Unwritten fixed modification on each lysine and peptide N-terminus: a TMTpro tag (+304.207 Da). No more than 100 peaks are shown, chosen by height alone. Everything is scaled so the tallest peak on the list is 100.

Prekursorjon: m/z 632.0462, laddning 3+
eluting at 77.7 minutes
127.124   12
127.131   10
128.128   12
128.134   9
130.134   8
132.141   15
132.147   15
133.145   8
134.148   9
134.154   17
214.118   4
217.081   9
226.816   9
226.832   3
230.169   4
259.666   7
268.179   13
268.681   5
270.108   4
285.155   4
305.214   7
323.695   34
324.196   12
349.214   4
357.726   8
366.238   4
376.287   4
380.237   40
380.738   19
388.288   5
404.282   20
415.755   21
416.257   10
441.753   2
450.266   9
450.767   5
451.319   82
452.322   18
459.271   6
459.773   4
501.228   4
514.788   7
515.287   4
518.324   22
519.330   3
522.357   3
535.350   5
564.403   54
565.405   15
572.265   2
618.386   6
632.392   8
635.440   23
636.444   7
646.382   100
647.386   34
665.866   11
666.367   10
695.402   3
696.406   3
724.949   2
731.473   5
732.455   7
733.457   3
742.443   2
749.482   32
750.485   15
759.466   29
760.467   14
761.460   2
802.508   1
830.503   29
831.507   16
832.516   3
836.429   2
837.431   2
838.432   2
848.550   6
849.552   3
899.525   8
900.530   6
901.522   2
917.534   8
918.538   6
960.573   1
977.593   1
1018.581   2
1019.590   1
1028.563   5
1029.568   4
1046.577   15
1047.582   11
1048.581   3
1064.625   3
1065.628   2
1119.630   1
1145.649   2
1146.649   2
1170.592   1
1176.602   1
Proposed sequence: VNQLASEVNALK
Estimated confidence: confident, 99%
PTMs: only the fixed ones
Calculated mass: 1893.1181 Da
Explained intensity: 72%
Source protein: Flagellar motor switch protein FliG C-terminal domain-containing protein (B9G79_14110, A0A1Z3NB04)
Taxon: Bdellovibrio bacteriovorus
Residues the ladder does not order: none
Fragment ions: 127.124 (reporter) | 127.131 (reporter) | 128.128 (reporter) | 128.134 (reporter) | 130.134 (reporter) | 132.141 (reporter) | 132.147 (reporter) | 133.145 (reporter) | 134.148 (reporter) | 134.154 (reporter) | 214.118 (internal VN) | 217.081 (internal SE) | 285.155 (internal VNA) | 305.214 (whole tag) | 376.287 (a1) | 404.282 (b1) | 451.319 (y1) | 452.322 (y1 M+1) | 518.324 (b2) | 519.330 (b2 M+1) | 564.403 (y2) | 565.405 (y2 M+1) | 618.386 (a3) | 635.440 (y3) | 636.444 (y3 M+1) | 646.382 (b3) | 647.386 (b3 M+1) | 731.473 (y4-H2O) | 732.455 (y4-NH3) | 733.457 (y4-NH3 M+1) | 742.443 (b4-NH3) | 749.482 (y4) | 750.485 (y4 M+1) | 759.466 (b4) | 760.467 (b4 M+1) | 802.508 (a5) | 830.503 (b5) | 831.507 (b5 M+1) | 832.516 (b5 M+2) | 848.550 (y5) | 849.552 (y5 M+1) | 899.525 (b6-H2O) | 900.530 (b6-H2O M+1) | 917.534 (b6) | 918.538 (b6 M+1) | 960.573 (y6-NH3) | 977.593 (y6) | 1018.581 (a7) | 1019.590 (a7 M+1) | 1028.563 (b7-H2O) | 1029.568 (b7-H2O M+1) | 1046.577 (b7) | 1047.582 (b7 M+1) | 1048.581 (b7 M+2) | 1064.625 (y7) | 1065.628 (y7 M+1) | 1145.649 (b8) | 1146.649 (b8 M+1)

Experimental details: The sample was taken from Bdellovibrio bacteriovorus HD100. Sample details: strain: HD100 and K-12 MG1655; material: cell pellet; genotype: wild type; medium: Ca/HEPES buffer. Protein cleavage by trypsin. The mass spectrometer was Orbitrap Fusion Lumos.